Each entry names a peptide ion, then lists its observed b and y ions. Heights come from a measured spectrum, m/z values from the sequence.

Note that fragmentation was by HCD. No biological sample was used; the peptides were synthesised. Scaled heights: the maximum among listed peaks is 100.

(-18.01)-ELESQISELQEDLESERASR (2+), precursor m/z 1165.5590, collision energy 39
pk 175.119 48 <y_1>
pk 225.123 61 <b_2>
pk 262.151 12 <y_2>
pk 333.188 34 <y_3>
pk 354.166 100 <b_3>
pk 441.198 60 <b_4>
pk 489.289 14 <y_4>
pk 569.257 43 <b_5>
pk 660.313 9 <y_11 2+>
pk 682.341 30 <b_6>
pk 705.364 18 <y_6>
pk 716.855 27 <y_12 2+>
pk 769.373 6 <b_7>
pk 781.376 3 <y_13 2+>
pk 824.892 7 <y_14 2+>
pk 834.406 4 <y_7>
pk 881.434 7 <y_15 2+>
pk 947.490 32 <y_8>
pk 988.980 13 <y_17 2+>
pk 1062.517 10 <y_9>
pk 1648.777 5 <y_14>

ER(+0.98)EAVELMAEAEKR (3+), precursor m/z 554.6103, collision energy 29
pk 175.119 5 <y_1>
pk 287.135 3 <b_2>
pk 303.214 13 <y_2>
pk 352.190 7 <y_6 2+>
pk 417.711 21 <y_7 2+>
pk 432.257 2 <y_3>
pk 474.253 29 <y_8 2+>
pk 503.294 10 <y_4>
pk 538.774 100 <y_9 2+>
pk 586.283 1 <b_5>
pk 588.308 79 <y_10 2+>
pk 623.827 70 <y_11 2+>
pk 632.336 15 <y_5>
pk 688.348 76 <y_12 2+>
pk 703.373 34 <y_6>
pk 715.326 5 <b_6>
pk 828.410 3 <b_7>
pk 834.414 26 <y_7>
pk 947.498 12 <y_8>
pk 1076.541 9 <y_9>

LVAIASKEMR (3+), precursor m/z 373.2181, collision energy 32
pk 175.119 35 <y_1>
pk 213.160 10 <b_2>
pk 282.152 4 <y_4 2+>
pk 284.197 6 <b_3>
pk 306.159 30 <y_2>
pk 325.668 14 <y_5 2+>
pk 361.187 26 <y_6 2+>
pk 417.729 12 <y_7 2+>
pk 435.202 17 <y_3>
pk 453.247 10 <y_8 2+>
pk 502.781 2 <y_9 2+>
pk 563.297 13 <y_4>
pk 650.329 44 <y_5>
pk 721.366 100 <y_6>
pk 834.450 13 <y_7>
pk 905.487 4 <y_8>

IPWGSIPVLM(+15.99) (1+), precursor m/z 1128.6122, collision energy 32
pk 166.053 5 <y_1>
pk 211.144 7 <b_2>
pk 279.137 35 <y_2>
pk 378.206 2 <y_3>
pk 397.223 5 <b_3>
pk 454.245 7 <b_4>
pk 475.258 100 <y_4>
pk 541.277 39 <b_5>
pk 588.343 6 <y_5>
pk 654.361 31 <b_6>
pk 751.414 2 <b_7>
pk 850.482 9 <b_8>
pk 918.475 1 <y_8>
pk 963.566 4 <b_9>
pk 1015.528 3 <y_9>

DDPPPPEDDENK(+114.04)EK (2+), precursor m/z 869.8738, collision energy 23
pk 328.114 3 <b_3>
pk 425.167 5 <b_4>
pk 522.219 1 <b_5>
pk 657.794 3 <y_10 2+>
pk 706.320 10 <y_11 2+>
pk 754.847 100 <y_12 2+>
pk 812.360 2 <y_13 2+>
pk 1217.528 2 <y_9>
pk 1314.581 7 <y_10>
pk 1411.634 5 <y_11>

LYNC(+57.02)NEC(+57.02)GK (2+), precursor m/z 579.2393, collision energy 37
pk 147.113 11 <y_1>
pk 204.134 30 <y_2>
pk 277.155 24 <b_2>
pk 364.165 84 <y_3>
pk 384.144 4 <y_6 2+>
pk 391.198 4 <b_3>
pk 493.208 29 <y_4>
pk 607.250 42 <y_5>
pk 767.281 58 <y_6>
pk 881.324 100 <y_7>
pk 1044.387 23 <y_8>

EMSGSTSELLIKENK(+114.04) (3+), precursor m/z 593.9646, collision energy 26
pk 261.090 13 <b_2>
pk 261.156 27 <y_1>
pk 316.672 6 <y_4 2+>
pk 373.214 21 <y_5 2+>
pk 375.199 23 <y_2>
pk 429.756 10 <y_6 2+>
pk 486.298 6 <y_7 2+>
pk 644.859 30 <y_10 2+>
pk 688.375 25 <y_11 2+>
pk 716.886 39 <y_12 2+>
pk 745.420 87 <y_5>
pk 760.402 100 <y_13 2+>
pk 825.922 14 <y_14 2+>
pk 858.504 53 <y_6>
pk 971.588 18 <y_7>
pk 1100.631 13 <y_8>
pk 1187.663 10 <y_9>

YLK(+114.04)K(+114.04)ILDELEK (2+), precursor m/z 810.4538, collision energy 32
pk 147.113 46 <y_1>
pk 276.155 26 <y_2>
pk 389.239 26 <y_3>
pk 518.282 42 <y_4>
pk 519.293 82 <b_3>
pk 633.309 43 <y_5>
pk 672.380 100 <y_9 2+>
pk 672.880 32 <b_9 2+>
pk 728.922 44 <y_10 2+>
pk 746.393 64 <y_6>
pk 859.477 87 <y_7>
pk 1101.615 82 <y_8>
pk 1102.625 39 <b_7>
pk 1343.753 46 <y_9>
pk 1344.752 20 <b_9>